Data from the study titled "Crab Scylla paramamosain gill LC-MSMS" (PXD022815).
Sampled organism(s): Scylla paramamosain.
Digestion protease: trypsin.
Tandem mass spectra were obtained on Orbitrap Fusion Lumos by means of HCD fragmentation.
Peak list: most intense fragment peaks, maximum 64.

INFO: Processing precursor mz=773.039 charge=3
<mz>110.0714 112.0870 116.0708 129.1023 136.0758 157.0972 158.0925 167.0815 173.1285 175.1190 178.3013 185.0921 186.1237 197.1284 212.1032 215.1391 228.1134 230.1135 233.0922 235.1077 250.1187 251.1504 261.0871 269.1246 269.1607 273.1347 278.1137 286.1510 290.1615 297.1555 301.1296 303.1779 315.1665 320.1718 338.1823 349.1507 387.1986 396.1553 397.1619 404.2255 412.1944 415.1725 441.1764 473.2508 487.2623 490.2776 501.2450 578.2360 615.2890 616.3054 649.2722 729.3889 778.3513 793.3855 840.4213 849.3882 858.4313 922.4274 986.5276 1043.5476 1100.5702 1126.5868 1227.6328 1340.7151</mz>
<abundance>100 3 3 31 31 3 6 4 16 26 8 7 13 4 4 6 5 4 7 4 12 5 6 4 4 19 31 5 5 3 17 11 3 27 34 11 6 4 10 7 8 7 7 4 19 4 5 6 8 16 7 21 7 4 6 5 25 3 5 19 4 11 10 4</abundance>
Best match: SLHYNYALTM(ox)GKEIEM(ox)TQR (secure, 99%)
Modifications: oxidation on M10 and oxidation on M16
Elemental formula: C99H157N27O33S2
Matched intensity: 79%
Order not shown by the fragments: S1-H3, L8-K12, I14-M16
Interpreted peaks:
110.0714: imm. H
112.0870: imm. R-NH3
136.0758: imm. Y
158.0925: y(1)-NH3
173.1285: a(2)
175.1190: y(1)
186.1237: int GK
197.1284: int LT-H2O
212.1032: int TQ-H2O
215.1391: int LT
230.1135: int TQ
235.1077: int YA
250.1187: int YN-CO
251.1504: int LH
273.1347: int HY-CO
278.1137: int YN
286.1510: y(2)-NH3
297.1555: int GKE-H2O
301.1296: int HY
303.1779: y(2)
315.1665: int GKE
320.1718: b(3)-H2O
338.1823: b(3)
349.1507: int NYA
387.1986: y(3)-NH3
404.2255: y(3)
415.1725: int HYN
441.1764: int YNY
473.2508: a(4)
487.2623: y(4)-CH4SO
501.2450: b(4)
578.2360: int HYNY
615.2890: b(5)
616.3054: y(5)-CH4SO
729.3889: y(6)-CH4SO
778.3513: b(6)
793.3855: y(6)
849.3882: b(7)
858.4313: y(7)-CH4SO
922.4274: y(7)
986.5276: y(8)-CH4SO
1043.5476: y(9)-CH4SO